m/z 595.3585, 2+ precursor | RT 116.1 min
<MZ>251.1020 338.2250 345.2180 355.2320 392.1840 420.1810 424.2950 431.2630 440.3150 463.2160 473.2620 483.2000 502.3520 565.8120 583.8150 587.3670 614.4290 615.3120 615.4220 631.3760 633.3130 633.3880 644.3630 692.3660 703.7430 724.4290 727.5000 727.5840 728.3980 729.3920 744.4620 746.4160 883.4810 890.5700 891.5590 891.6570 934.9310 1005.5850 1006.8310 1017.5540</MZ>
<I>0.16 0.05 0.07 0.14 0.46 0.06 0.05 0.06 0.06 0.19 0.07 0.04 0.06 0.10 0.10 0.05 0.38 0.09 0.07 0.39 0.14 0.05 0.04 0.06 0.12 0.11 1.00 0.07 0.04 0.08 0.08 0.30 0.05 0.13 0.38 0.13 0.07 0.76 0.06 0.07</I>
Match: ALDYILQIIK (confidence 0.90)
Modifications: none | Mass error: -7.9 ppm | Share of listed intensity explained: 41% | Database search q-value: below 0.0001 | Protein: Collagen alpha-5(VI) chain (COL6A5, A8TX70) | Location: 524-533 | Precursor neutral mass: 1188.702 Da | Order taken from the database: A1-L2, L6-K10
Fragment assignments: int(ILQ) 355.2320 | b4 463.2160 | y5 614.4290 | y6 727.5000 | y7 890.5700 | y8 1005.5850

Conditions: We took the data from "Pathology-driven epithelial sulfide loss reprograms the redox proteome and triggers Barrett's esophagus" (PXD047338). Species: Homo sapiens. Sample conditions: material: esophageal biopsy. The proteins were cleaved with trypsin. Acquisition instrument: timsTOF Pro 2.